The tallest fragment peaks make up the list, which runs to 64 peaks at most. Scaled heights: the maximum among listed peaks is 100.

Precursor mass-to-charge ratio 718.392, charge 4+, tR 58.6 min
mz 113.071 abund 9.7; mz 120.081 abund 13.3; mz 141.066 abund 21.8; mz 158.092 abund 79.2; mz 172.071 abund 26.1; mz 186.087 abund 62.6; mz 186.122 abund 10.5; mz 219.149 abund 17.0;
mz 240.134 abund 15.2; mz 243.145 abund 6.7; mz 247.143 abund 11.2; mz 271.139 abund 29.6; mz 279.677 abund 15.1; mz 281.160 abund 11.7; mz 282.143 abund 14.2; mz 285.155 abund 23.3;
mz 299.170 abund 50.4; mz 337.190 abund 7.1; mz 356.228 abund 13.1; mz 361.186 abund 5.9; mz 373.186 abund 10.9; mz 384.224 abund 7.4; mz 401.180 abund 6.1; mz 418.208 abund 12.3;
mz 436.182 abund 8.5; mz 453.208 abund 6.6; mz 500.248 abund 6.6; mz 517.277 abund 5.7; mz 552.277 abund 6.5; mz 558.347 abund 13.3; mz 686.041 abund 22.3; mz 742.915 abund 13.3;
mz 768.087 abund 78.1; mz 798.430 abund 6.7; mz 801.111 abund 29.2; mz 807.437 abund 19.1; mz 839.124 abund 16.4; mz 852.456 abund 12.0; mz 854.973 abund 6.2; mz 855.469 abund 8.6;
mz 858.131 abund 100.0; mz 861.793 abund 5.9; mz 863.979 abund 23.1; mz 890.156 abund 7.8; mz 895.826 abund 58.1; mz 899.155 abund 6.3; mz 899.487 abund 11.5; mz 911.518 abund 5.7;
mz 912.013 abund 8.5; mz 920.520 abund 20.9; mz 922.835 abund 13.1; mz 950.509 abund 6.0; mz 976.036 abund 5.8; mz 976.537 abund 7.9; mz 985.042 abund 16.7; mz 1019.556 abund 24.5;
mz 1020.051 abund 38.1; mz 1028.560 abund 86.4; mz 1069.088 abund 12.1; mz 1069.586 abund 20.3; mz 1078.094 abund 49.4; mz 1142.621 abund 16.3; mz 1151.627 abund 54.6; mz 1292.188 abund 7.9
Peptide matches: {"NALGNVFVSELLETLAQLREDRQVR": "confident"}
Modified residues: none; Intensity explained: 87%; Source protein: Enoyl-CoA hydratase domain-containing protein 2, mitochondrial (ECHDC2, Q86YB7)
Annotation: 558.347 y(4)+ | 279.677 y(4)++ | 337.190 y(5)++ | 742.915 y(12)++ | 807.437 y(13)++ | 863.979 y(14)++ | 920.520 y(15)++ | 985.042 y(16)++ | 1028.560 y(17)++ | 686.041 y(17)+++ | 1078.094 y(18)++ | 1151.627 y(19)++ | 768.087 y(19)+++ | 801.111 y(20)+++ | 839.124 y(21)+++ | 858.131 y(22)+++ | 895.826 y(23)+++ | 186.087 b(2)+ | 299.170 b(3)+ | 899.487 b(24)+++ | 854.973 y(14)-H2O++ | 855.469 y(14)-NH3++ | 911.518 y(15)-H2O++ | 912.013 y(15)-NH3++ | 976.036 y(16)-H2O++ | 976.537 y(16)-NH3++ | 1019.556 y(17)-H2O++ | 1020.051 y(17)-NH3++ | 1069.088 y(18)-H2O++ | 1069.586 y(18)-NH3++ | 1142.621 y(19)-H2O++ | 281.160 b(3)-H2O+ | 282.143 b(3)-NH3+ | 453.208 b(5)-NH3+ | 552.277 b(6)-NH3+ | 158.092 a(2)+ | 172.071 int. GN | 219.149 int. VF-CO | 247.143 int. VF | 271.139 int. GNV | 285.155 int. LGN | 361.186 int. NVF | 384.224 int. LGNV | 401.180 int. RED | 418.208 int. GNVF | 120.081 imm. F

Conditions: This sample is of Homo sapiens origin. Protease used: trypsin. Fragmentation method: HCD.